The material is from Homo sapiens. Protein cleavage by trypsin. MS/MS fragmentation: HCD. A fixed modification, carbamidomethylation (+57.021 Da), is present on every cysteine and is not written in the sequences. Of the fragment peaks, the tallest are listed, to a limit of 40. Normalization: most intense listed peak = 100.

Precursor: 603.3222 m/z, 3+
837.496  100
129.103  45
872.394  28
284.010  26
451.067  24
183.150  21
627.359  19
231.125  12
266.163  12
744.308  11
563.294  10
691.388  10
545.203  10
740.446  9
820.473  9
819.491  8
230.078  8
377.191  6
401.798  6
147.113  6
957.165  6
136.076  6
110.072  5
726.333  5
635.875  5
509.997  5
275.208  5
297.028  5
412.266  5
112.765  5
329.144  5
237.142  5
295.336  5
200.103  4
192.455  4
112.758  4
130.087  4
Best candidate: KHYEDAQVPLTNHKK
Probability correct: 99%
Formula: C80H126N24O24
Precursor mass error: +3.9 ppm
Source protein: Ubiquitin carboxyl-terminal hydrolase 3 (USP3, Q9Y6I4)
Residues the ladder does not order: K1-H2, Y3-Q7, T11-N12
Fragment assignments:
mz,ion
147.113,y1
275.208,y2
412.266,y3
627.359,y5
740.446,y6
837.496,y7
266.163,b2
872.394,b7
129.103,y1-H2O
130.087,y1-NH3
819.491,y7-H2O
820.473,y7-NH3
200.103,int(AQ)
545.203,int(HYED)
563.294,int(PLTNH)
691.388,int(PLTNHK)
110.072,imm. H
136.076,imm. Y